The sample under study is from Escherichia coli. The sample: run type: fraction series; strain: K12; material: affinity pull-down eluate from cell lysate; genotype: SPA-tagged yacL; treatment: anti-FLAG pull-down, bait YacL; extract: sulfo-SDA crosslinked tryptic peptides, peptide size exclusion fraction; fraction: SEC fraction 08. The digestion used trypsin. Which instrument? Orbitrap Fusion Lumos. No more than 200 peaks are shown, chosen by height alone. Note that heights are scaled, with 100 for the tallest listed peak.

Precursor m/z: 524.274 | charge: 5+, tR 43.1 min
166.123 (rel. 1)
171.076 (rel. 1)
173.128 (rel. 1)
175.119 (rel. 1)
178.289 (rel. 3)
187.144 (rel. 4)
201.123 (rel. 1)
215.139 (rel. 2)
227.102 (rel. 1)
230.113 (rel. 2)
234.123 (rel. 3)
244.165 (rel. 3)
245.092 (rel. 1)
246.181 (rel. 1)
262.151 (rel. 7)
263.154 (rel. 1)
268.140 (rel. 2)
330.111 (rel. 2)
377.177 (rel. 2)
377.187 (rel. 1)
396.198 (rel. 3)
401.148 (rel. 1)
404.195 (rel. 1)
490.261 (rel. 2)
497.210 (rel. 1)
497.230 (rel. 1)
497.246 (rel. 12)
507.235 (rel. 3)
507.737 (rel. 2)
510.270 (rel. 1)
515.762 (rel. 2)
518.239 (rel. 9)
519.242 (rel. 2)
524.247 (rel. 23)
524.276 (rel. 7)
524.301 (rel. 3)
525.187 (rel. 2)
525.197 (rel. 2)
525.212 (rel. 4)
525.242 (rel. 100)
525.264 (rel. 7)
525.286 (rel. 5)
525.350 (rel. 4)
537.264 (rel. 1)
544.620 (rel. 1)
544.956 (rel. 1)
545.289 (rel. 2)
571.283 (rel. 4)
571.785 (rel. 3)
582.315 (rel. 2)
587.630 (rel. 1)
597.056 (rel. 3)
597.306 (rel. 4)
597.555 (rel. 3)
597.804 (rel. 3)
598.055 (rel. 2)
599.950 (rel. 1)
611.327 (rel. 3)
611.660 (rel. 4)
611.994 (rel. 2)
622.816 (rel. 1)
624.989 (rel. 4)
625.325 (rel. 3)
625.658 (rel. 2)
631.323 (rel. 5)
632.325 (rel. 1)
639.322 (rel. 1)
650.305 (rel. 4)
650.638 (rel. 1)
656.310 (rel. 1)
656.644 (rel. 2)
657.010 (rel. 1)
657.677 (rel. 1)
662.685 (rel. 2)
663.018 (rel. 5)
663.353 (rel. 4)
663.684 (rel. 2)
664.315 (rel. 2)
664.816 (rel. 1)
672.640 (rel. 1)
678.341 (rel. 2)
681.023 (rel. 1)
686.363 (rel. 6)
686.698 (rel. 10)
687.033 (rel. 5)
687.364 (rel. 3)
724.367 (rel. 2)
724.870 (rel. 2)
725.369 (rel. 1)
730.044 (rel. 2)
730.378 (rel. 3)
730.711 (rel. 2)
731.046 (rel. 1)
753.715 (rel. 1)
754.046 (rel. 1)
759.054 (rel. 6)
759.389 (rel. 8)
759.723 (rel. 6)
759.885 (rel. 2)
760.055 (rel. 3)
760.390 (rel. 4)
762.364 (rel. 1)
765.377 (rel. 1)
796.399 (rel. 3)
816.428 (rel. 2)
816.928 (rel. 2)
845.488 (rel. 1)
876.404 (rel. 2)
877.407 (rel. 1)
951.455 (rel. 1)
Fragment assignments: 244.165 [y2], 404.195 [y3], 518.239 [y5], 631.323 [y6], 762.364 [y7], 876.404 [y8], 507.235 [y9++], 571.283 [y10++], 664.315 [y12++], 624.989 [y16+++], 662.685 [y17+++], 686.363 [y18+++], 730.044 [y19+++], 759.054 [y20+++], 215.139 [b2], 663.018 [b17+++], 187.144 [a2], 524.276 [precursor^5], 507.737 [y9++ M+1], 519.242 [y5 M+1], 571.785 [y10++ M+1], 625.325 [y16+++ M+1], 625.658 [y16+++ M+2], 632.325 [y6 M+1], 663.353 [b17+++ M+1], 663.684 [b17+++ M+2], 664.816 [y12++ M+1], 686.698 [y18+++ M+1], 687.033 [y18+++ M+2], 687.364 [y18+++ M+3], 730.378 [y19+++ M+1], 730.711 [y19+++ M+2], 731.046 [y19+++ M+3], 759.389 [y20+++ M+1], 759.723 [y20+++ M+2], 760.055 [y20+++ M+3], 877.407 [y8 M+1]
Possible sequences: {"LTQSMAIIRYIADKHNMLGGC[Carbamidomethyl]PK": "99%"}
Elemental formula: C113H189N33O32S3 | Monoisotopic mass: 2616.3339 Da | Intensity explained: 32% | Bond coverage: 15 of 22 | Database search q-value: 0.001 | Protein: Glutathione S-transferase class-mu 26 kDa isozyme (P08515) | Protein positions: 65-87 | Order taken from the database: L1-T2, I8-I11, A12-D13, P22-K23